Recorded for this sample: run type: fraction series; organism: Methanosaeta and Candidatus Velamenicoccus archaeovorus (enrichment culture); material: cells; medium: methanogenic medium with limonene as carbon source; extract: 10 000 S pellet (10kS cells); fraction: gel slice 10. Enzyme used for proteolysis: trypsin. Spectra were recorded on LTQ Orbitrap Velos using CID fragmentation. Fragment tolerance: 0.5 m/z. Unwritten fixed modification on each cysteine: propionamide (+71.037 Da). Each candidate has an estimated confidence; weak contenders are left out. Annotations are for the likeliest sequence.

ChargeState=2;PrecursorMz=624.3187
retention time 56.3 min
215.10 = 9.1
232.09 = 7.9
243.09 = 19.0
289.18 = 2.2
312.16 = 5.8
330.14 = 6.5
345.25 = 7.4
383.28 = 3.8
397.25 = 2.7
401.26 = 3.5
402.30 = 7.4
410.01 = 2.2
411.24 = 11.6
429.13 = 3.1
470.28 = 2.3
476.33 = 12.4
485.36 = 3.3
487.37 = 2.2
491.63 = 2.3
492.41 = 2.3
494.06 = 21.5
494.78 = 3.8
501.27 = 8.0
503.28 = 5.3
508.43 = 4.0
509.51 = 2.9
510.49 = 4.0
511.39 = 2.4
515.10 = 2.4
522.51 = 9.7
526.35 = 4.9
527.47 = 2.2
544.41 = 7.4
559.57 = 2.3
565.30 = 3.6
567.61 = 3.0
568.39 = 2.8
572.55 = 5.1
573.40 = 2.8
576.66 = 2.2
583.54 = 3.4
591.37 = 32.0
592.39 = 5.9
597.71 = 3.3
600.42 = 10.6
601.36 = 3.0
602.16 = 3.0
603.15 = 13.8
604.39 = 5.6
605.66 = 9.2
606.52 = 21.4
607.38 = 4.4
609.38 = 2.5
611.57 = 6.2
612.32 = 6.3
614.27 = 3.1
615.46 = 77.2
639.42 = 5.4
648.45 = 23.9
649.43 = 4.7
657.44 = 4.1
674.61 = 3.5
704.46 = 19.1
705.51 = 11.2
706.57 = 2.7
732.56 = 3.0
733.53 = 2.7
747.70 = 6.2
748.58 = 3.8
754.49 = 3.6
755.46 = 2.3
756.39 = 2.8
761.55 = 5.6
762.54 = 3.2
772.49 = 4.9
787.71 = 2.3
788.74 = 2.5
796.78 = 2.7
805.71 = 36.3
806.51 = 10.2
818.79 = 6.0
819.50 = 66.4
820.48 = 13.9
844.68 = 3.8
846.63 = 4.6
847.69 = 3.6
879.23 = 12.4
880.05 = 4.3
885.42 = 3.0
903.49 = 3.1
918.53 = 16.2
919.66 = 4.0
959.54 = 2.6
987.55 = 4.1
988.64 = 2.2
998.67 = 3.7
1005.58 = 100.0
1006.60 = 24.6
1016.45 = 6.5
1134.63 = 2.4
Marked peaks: 215.10 -> y2-NH3+ or a2+, 243.09 -> b2+, 312.16 -> b3-H2O+, 330.14 -> b3+, 345.25 -> y3+, 411.24 -> b4-H2O+, 476.33 -> y4+, 526.35 -> b5-H2O+, 527.47 -> b5-H2O+ isotope, 544.41 -> b5+, 591.37 -> y5+, 592.39 -> y5+ isotope, 615.46 -> parent-H2O++, 639.42 -> b6-H2O+, 657.44 -> b6+, 704.46 -> y6+, 705.51 -> y6+ isotope, 754.49 -> b7-H2O+, 772.49 -> b7+, 819.50 -> y7+, 820.48 -> y7+ isotope, 885.42 -> b8-H2O+, 903.49 -> b8+, 918.53 -> y8+, 919.66 -> y8+ isotope, 987.55 -> y9-H2O+, 988.64 -> y9-H2O+ isotope, 1005.58 -> y9+, 1006.60 -> y9+ isotope, 1134.63 -> y10+
Putative peptide: LESVDLDMLGR - confident
Mods: none; Theoretical neutral mass: 1246.6227 Da; Error: +0.1 ppm; Explained intensity: 55%; Order not fixed by the main ion series: L9-R11